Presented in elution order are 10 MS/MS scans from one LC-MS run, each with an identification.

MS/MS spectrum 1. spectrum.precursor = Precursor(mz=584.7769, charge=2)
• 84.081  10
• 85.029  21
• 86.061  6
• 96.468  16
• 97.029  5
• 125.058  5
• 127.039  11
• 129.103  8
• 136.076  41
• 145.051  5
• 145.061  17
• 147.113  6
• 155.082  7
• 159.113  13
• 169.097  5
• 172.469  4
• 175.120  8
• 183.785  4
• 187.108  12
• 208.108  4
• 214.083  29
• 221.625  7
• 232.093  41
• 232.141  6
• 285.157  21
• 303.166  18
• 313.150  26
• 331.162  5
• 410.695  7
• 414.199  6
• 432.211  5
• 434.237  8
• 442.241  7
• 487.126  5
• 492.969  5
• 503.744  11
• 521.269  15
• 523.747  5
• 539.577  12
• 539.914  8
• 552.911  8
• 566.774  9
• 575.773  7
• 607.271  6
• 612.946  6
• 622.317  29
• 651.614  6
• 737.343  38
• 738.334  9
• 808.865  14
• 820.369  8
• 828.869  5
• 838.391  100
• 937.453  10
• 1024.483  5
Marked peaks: 145.06 b2 | 159.11 SV-CO internal | 169.10 SV-H2O internal | 175.12 y1 | 187.11 SV internal | 214.08 b3-H2O | 232.09 b3 | 303.17 a4 | 313.15 b4-H2O | 331.16 b4 | 410.70 y8-H2O++ | 414.20 b5-H2O | 432.21 b5 | 434.24 y4 | 503.74 y10-H2O++ | 521.27 y5 | 575.77 prec-H2O++ | 622.32 y6 | 737.34 y7 | 838.39 y8 | 937.45 y9
Plausible peptides:
1. SGSVTDTSTSAR [firm, 99%]
Backbone bonds with an ion: 8 of 11 | Measured neutral mass: 1167.539 Da

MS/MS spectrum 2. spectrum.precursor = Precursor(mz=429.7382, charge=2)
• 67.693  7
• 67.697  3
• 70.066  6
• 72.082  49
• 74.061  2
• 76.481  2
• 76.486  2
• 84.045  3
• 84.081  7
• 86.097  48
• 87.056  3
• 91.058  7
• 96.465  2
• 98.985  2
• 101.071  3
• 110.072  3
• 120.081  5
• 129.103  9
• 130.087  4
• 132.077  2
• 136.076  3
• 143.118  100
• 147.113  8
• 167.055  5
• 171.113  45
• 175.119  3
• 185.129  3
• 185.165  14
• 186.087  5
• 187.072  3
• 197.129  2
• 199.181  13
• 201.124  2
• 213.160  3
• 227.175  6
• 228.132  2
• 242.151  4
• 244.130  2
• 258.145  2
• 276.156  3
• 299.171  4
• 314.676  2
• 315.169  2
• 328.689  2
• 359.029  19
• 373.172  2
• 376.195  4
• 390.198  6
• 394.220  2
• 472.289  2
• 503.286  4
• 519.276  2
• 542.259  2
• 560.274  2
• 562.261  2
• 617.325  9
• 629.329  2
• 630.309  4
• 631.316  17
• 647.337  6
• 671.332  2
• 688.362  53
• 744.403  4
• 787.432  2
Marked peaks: 72.08 imm V | 84.05 imm E-H2O | 84.08 imm K-NH3 | 86.10 imm L/I | 87.06 imm N | 129.10 y1-H2O | 130.09 y1-NH3 | 143.12 a2 | 147.11 y1 | 171.11 b2 | 186.09 AN internal | 242.15 b3 | 258.15 y2-H2O | 276.16 y2 | 299.17 ANI internal | 373.17 y3-NH3 | 390.20 y3 | 394.22 y7++ | 503.29 y4 | 617.33 y5 | 671.33 y6-NH3 | 688.36 y6 | 787.43 y7
Plausible peptides:
1. AVANINEK [firm, 99%]
Backbone bonds with an ion: 7 of 7 | Measured neutral mass: 857.462 Da

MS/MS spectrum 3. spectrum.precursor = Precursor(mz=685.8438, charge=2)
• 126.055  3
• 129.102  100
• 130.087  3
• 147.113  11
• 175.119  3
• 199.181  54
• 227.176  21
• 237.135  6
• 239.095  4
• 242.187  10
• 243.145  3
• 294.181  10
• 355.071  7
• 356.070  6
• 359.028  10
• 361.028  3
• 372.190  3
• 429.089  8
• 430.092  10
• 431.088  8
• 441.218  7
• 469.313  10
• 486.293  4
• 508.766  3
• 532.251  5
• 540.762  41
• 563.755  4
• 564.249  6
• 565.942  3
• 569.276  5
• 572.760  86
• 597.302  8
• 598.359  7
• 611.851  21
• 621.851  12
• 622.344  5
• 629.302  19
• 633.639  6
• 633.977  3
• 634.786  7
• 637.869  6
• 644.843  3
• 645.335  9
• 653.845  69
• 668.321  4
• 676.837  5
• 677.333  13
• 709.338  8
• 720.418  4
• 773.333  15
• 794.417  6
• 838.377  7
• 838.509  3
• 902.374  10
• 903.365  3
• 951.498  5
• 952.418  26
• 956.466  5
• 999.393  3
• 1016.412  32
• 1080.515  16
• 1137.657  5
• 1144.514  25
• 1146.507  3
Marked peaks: 129.10 y1-H2O | 130.09 y1-NH3 | 147.11 y1 | 199.18 a2 | 227.18 b2 | 242.19 IK internal | 243.15 KN internal | 294.18 y2 | 372.19 KNE internal | 441.22 y3 | 469.31 b4 | 540.76 y10-CH4SO++ | 563.76 y10-H2O++ | 564.25 y10-NH3++ | 569.28 y5 | 572.76 y10++ | 597.30 y11-CH4SO++ | 598.36 b5 | 629.30 y11++ | 653.85 prec-CH4SO++ | 676.84 prec-H2O++ | 677.33 prec-NH3++ | 709.34 y7-CH4SO | 773.33 y7 | 838.38 y8-CH4SO | 902.37 y8 | 952.42 y9-CH4SO | 999.39 y9-NH3 | 1016.41 y9 | 1080.52 y10-CH4SO | 1144.51 y10
Plausible peptides:
1. IIKNEGM(ox)GAM(ox)FK [firm, 99%]
Backbone bonds with an ion: 9 of 11 | Measured neutral mass: 1369.673 Da

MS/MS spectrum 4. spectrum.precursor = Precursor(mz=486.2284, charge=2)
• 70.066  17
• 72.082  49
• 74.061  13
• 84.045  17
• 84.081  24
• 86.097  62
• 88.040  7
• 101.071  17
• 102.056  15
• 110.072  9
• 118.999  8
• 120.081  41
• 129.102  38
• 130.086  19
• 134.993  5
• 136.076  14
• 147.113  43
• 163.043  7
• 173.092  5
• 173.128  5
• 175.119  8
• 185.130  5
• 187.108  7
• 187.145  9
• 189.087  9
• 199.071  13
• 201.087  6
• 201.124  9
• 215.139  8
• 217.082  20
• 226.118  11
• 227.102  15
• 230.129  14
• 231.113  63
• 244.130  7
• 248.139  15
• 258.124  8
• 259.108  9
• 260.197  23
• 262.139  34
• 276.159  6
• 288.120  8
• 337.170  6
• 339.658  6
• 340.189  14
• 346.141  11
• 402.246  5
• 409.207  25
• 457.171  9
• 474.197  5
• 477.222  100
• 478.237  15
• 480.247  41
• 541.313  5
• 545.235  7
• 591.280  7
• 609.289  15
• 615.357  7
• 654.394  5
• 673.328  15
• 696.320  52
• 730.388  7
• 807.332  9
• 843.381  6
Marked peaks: 84.05 imm E-H2O | 84.08 imm K-NH3 | 88.04 imm D | 101.07 a1 | 102.06 imm E | 120.08 imm F | 129.10 y1-H2O | 130.09 y1-NH3 | 147.11 y1 | 173.09 EA-CO internal | 189.09 SE-CO internal | 199.07 SE-H2O internal | 201.09 EA internal | 217.08 SE internal | 244.13 y2-H2O | 248.14 a2 | 258.12 b2-H2O | 259.11 b2-NH3 | 262.14 y2 | 288.12 SEA internal | 339.66 y6-H2O++ | 346.14 b3-NH3 | 409.21 y3 | 474.20 b4-H2O | 477.22 prec-H2O++ | 480.25 y4 | 545.24 b5-H2O | 591.28 y5-H2O | 609.29 y5 | 696.32 y6 | 807.33 b7-H2O | 843.38 y7
Plausible peptides:
1. QFSEAFDK [firm, 99%]
Backbone bonds with an ion: 7 of 7 | Measured neutral mass: 970.442 Da

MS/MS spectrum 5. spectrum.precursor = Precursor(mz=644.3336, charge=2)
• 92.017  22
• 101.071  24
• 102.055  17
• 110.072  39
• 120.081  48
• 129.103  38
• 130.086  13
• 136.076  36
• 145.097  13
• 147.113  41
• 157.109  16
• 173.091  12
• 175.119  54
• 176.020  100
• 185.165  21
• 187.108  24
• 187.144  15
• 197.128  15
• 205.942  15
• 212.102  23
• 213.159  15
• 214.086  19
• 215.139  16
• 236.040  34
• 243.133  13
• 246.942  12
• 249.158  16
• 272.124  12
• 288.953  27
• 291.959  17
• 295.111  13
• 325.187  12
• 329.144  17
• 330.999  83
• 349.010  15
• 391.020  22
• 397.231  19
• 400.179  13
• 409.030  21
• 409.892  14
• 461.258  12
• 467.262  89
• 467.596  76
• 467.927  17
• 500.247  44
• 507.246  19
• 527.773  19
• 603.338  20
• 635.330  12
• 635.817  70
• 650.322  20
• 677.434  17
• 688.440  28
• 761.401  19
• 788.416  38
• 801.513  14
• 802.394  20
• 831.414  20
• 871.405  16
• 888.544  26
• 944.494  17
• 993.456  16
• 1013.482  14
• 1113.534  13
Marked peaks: 102.06 imm E | 157.11 y1-H2O | 175.12 y1 | 500.25 b4 | 635.33 prec-H2O++ | 635.82 prec-NH3++ | 788.42 y6 | 871.41 b7 | 1113.53 b9
Plausible peptides:
1. RVEDLEELER [good, 90%]
Backbone bonds with an ion: 3 of 9 | Measured neutral mass: 1286.653 Da

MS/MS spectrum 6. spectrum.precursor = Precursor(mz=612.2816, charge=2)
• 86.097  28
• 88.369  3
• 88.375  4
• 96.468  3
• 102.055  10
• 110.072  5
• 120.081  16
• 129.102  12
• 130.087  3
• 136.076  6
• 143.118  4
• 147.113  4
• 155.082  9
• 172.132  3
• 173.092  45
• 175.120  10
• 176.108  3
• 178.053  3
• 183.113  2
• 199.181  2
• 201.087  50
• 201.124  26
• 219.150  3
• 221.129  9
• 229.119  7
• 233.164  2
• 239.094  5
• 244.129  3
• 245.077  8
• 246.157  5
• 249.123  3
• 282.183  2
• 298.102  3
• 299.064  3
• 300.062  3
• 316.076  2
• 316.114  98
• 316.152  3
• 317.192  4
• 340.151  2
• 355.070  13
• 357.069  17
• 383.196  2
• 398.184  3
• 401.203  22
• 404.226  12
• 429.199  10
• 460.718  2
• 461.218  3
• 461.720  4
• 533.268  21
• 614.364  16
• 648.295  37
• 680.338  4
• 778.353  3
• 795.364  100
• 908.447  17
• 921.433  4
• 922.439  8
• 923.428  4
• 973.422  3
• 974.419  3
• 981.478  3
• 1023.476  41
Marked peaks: 86.10 imm L/I | 102.06 imm E | 120.08 imm F | 173.09 a2 | 175.12 y1 | 201.09 b2 | 201.12 DI-CO internal | 229.12 DI internal | 245.08 ED internal | 246.16 y2 | 298.10 b3-H2O | 316.11 b3 | 317.19 y3 | 398.18 y7++ | 401.20 a4 | 404.23 y4 | 429.20 b4 | 533.27 y5 | 648.30 y6 | 795.36 y7 | 908.45 y8 | 1023.48 y9
Plausible peptides:
1. AEDIFDESAAR [firm, 99%]
Backbone bonds with an ion: 9 of 10 | Measured neutral mass: 1222.549 Da

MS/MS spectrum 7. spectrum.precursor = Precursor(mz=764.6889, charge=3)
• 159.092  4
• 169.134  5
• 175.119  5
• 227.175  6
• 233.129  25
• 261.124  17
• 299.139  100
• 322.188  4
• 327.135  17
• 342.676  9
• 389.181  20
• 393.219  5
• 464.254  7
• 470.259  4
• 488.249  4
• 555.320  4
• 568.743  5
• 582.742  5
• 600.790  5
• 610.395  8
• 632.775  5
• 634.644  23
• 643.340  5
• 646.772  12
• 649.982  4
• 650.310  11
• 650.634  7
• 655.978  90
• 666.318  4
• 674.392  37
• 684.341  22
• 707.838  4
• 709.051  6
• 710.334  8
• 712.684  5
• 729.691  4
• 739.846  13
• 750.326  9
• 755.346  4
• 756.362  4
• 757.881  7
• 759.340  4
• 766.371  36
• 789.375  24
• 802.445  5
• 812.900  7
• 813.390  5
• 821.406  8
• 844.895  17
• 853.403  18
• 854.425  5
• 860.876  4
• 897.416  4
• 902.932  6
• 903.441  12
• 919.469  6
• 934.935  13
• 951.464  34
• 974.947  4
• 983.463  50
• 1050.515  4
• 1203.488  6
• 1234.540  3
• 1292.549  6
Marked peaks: 299.14 a2 | 327.14 b2 | 389.18 PYQ internal | 393.22 y3 | 464.25 y4 | 470.26 y8++ | 488.25 PYQV internal | 610.40 y6-CH4SO | 655.98 y16+++ | 666.32 y11++ | 674.39 y6 | 710.33 y17+++ | 739.85 y12++ | 789.38 y13++ | 802.45 y7 | 821.41 y14-CH4SO++ | 844.90 y14-NH3++ | 853.40 y14++ | 897.42 b7-CH4SO | 934.94 y15++ | 951.46 y16-CH4SO++ | 974.95 y16-NH3++ | 983.46 y16++
Plausible peptides:
1. YYPYQVM(ox)DNYHQPIAM(ox)VK [firm, 99%]
Backbone bonds with an ion: 12 of 17 | Measured neutral mass: 2291.045 Da

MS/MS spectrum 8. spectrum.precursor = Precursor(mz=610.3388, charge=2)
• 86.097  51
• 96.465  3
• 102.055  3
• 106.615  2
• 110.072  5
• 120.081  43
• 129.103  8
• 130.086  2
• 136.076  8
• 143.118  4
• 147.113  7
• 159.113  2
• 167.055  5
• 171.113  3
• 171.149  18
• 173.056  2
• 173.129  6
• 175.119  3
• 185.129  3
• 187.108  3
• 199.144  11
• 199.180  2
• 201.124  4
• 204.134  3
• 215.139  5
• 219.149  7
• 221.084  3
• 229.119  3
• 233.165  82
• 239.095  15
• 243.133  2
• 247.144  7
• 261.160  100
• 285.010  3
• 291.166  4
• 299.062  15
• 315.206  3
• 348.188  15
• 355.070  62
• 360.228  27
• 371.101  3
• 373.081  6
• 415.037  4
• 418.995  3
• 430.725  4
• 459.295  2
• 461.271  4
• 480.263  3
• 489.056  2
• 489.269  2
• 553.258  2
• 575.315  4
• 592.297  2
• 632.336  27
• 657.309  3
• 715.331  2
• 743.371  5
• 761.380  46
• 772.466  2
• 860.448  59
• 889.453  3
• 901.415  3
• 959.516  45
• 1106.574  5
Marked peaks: 86.10 imm L/I | 102.06 imm E | 120.08 imm F | 129.10 y1-H2O | 130.09 y1-NH3 | 143.12 IG-CO internal | 147.11 y1 | 171.11 IG internal | 171.15 VV-CO internal | 187.11 y2-NH3 | 199.14 VV internal | 201.12 VE-CO internal | 204.13 y2 | 219.15 FV-CO internal | 229.12 VE internal | 233.17 a2 | 247.14 FV internal | 261.16 b2 | 291.17 y3 | 348.19 y4 | 360.23 b3 | 430.73 y9++ | 459.30 b4 | 461.27 y5 | 480.26 y10++ | 575.32 y6 | 632.34 y7 | 743.37 y8-H2O | 761.38 y8 | 860.45 y9 | 959.52 y10 | 1106.57 y11
Plausible peptides:
1. LFVVEGNIGSGK [firm, 99%]
Backbone bonds with an ion: 11 of 11 | Measured neutral mass: 1218.663 Da

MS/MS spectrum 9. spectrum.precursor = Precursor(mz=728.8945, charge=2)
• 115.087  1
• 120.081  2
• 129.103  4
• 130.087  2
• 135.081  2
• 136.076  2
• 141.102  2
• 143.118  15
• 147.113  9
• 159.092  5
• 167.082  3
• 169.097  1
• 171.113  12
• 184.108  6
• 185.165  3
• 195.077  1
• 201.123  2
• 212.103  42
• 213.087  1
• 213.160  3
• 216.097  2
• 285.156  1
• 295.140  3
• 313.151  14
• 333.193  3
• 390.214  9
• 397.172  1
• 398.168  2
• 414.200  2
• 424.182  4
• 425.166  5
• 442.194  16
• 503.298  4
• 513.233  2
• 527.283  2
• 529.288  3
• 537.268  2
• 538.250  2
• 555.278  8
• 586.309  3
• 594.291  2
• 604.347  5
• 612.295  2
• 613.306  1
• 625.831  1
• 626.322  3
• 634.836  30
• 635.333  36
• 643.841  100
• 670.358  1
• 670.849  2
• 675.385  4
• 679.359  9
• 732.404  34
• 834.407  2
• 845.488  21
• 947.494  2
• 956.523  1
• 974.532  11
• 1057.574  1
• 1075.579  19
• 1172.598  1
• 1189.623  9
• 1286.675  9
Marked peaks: 129.10 y1-H2O | 130.09 y1-NH3 | 141.10 AP-CO internal | 143.12 a2 | 147.11 y1 | 159.09 imm W | 169.10 AP internal | 171.11 b2 | 184.11 PN-CO internal | 212.10 PN internal | 216.10 NT internal | 295.14 PNT-H2O internal | 313.15 PNT internal | 333.19 y2 | 390.21 y3 | 442.19 PNTE internal | 503.30 y4 | 529.29 y10-H2O++ | 555.28 PNTEI internal | 586.31 y11-H2O++ | 594.29 b6-H2O | 604.35 y5 | 612.30 b6 | 634.84 y12-H2O++ | 635.33 y12-NH3++ | 643.84 y12++ | 670.36 y13-H2O++ | 670.85 y13-NH3++ | 675.39 y6 | 679.36 y13++ | 732.40 y7 | 845.49 y8 | 956.52 y9-H2O | 974.53 y9 | 1057.57 y10-H2O | 1075.58 y10 | 1172.60 y11-NH3 | 1189.62 y11 | 1286.68 y12
Plausible peptides:
1. VAPNTEIGATLGWK [firm, 99%]
Backbone bonds with an ion: 13 of 13 | Measured neutral mass: 1455.774 Da

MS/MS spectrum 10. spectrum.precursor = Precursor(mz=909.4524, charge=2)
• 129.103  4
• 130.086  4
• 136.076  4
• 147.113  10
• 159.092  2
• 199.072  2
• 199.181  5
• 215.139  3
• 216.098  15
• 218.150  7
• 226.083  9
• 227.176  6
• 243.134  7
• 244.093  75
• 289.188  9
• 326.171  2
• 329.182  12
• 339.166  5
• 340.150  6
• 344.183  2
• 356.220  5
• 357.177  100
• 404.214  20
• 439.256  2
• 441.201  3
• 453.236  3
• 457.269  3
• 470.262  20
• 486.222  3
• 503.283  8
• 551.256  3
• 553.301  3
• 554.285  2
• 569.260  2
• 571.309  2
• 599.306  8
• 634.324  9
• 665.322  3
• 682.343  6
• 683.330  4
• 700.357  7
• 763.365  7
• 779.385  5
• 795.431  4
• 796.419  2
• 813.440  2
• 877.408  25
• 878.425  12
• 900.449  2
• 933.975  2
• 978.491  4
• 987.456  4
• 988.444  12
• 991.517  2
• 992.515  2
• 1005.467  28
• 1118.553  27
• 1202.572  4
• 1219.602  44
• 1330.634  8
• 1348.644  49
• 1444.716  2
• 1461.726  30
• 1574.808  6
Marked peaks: 129.10 y1-H2O | 130.09 y1-NH3 | 147.11 y1 | 199.18 LL-CO internal | 215.14 TL internal | 216.10 a2 | 218.15 y2 | 226.08 b2-H2O | 227.18 LL internal | 243.13 EL internal | 244.09 b2 | 289.19 y3 | 326.17 LET-H2O internal | 329.18 a3 | 339.17 b3-H2O | 340.15 b3-NH3 | 344.18 LET internal | 356.22 ELL internal | 357.18 b3 | 404.21 y4 | 453.24 b4-NH3 | 457.27 LLET internal | 470.26 b4 | 503.28 y5 | 571.31 a5 | 599.31 b5 | 634.32 y6 | 682.34 b6-H2O | 683.33 b6-NH3 | 700.36 b6 | 763.37 y7 | 795.43 b7-H2O | 813.44 b7 | 877.41 y8 | 900.45 prec-H2O++ | 987.46 y9-H2O | 988.44 y9-NH3 | 1005.47 y9 | 1118.55 y10 | 1202.57 y11-NH3 | 1219.60 y11 | 1330.63 y12-H2O | 1348.64 y12 | 1461.73 y13 | 1574.81 y14
Plausible peptides:
1. NELLETLQNEMVDAAK [firm, 99%]
Backbone bonds with an ion: 14 of 15 | Measured neutral mass: 1816.890 Da

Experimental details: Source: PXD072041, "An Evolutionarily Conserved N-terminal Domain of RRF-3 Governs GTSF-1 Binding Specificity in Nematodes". Organisms in this study: Caenorhabditis briggsae and Pristionchus pacificus. The study tests whether the nematode GTSF-1 binds the RNA-dependent RNA polymerase RRF-3, rather than PIWI, across nematode species, and maps the binding domain. Immunoprecipitation with mass spectrometry of GTSF-1 from gravid adult lysates of C. briggsae and P. pacificus was compared with rabbit IgG control pull-downs or gtsf-1 deletion animals, with 4 biological replicates. Gravid adult lysate immunoprecipitation; short SDS-PAGE run, in-gel trypsin digestion, StageTip desalting; nano-LC C18 94 min gradient on Q Exactive Plus, top 10 data-dependent acquisition, label-free quantification with MaxQuant. Recorded for this sample: material: whole animals (gravid adults); genotype: wild type; treatment: IgG control (rabbit IgG); time: adult; extract: immunoprecipitation. enzyme=trypsin. MS/MS on Q Exactive Plus, fragmentation by HCD.